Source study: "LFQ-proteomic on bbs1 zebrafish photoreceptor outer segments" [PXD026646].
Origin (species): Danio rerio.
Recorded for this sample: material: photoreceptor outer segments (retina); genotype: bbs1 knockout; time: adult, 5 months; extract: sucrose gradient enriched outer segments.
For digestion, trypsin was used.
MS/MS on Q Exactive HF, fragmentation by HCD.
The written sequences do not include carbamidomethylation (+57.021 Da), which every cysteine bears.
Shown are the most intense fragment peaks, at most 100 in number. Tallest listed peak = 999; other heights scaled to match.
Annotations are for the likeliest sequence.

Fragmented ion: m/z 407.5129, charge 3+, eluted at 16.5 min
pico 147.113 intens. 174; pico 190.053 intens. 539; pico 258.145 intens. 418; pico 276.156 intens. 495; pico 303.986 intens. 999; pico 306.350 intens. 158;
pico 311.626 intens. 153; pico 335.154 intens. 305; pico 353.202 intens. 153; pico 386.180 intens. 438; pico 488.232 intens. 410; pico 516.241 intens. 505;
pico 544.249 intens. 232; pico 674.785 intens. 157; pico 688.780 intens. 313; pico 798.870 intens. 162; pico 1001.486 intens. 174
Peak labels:
m/z 147.113: y1+ +K
m/z 276.156: y2+ +E
m/z 488.232: y4+ +PD
m/z 516.241: y8++
m/z 190.053: b1+ +(ac)-M(ox)
m/z 258.145: y2-H2O+
m/z 386.180: precursor-CH4SO+++
m/z 544.249: int(DYHK)
Sequence: (ac)-M(ox)DYHKPDEK
Est. probability: 0.98
Chemical formula: C52H77N13O19S; Precursor error: -0.9 ppm; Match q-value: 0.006; From protein: transketolase (tktb, Q6PHI8); Location: 1-9; Protein's organism: Danio rerio; Residues whose order the peaks leave open: D2-K5, P6-D7